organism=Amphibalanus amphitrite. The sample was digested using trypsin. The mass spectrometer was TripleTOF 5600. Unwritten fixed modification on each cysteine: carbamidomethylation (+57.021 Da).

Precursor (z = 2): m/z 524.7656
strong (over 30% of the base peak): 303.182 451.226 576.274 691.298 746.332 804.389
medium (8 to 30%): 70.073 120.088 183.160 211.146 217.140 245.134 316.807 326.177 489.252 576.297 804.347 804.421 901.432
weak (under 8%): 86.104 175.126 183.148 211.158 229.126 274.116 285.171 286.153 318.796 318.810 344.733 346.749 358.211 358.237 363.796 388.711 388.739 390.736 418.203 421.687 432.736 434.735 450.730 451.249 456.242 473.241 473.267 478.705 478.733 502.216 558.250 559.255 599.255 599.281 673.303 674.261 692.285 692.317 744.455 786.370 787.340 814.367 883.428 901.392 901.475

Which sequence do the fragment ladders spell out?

The precursor sits at m/z 524.7656 with charge 2+, so the neutral mass is 1047.517 Da.

The y-ion series, read from the C-terminus, with a start of 19.018 (water plus a proton):
y1 175.126: +156.108 = R
y2 303.182: +128.056 = Q
y3 418.203: +115.021 = D
y4 489.252: +71.049 = A
y5 576.274: +87.022 = S
y6 691.298: +115.024 = D
y7 804.389: +113.091 = L/I
y8 901.432: +97.043 = P
Going from the last y ion to the whole peptide (MH+): 147.09 = F

The b ions, taken from the N-terminus, build up from a proton (1.007):
b2 245.134: +244.127 = a gap, perhaps F + P, or L/I + M
b3 358.211: +113.077 = L/I
b4 473.241: +115.030 = D
b(n) 746.332: +273.091 = a stretch of undetermined residues
The last b ion falls 284.18 short of MH+ minus water, which corresponds to a gap, perhaps K + R

With a calculated mass of 1047.499 Da, FPLDSADQR is the matched peptide. The mass differences alone cannot distinguish L from I.

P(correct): 99%
What each peak is: {"175.13": "y1", "303.18": "y2", "418.20": "y3", "489.25": "y4", "576.27": "y5", "691.30": "y6", "804.39": "y7", "901.43": "y8", "451.23": "y8 2+", "245.13": "b2", "358.21": "b3", "473.24": "b4", "746.33": "b7", "285.17": "y2-H2O", "286.15": "y2-NH3", "558.25": "y5-H2O", "559.26": "y5-NH3", "673.30": "y6-H2O", "674.26": "y6-NH3", "786.37": "y7-H2O", "787.34": "y7-NH3", "883.43": "y8-H2O", "217.14": "a2", "183.15": "internal PL-CO", "211.15": "internal PL", "326.18": "internal PLD"}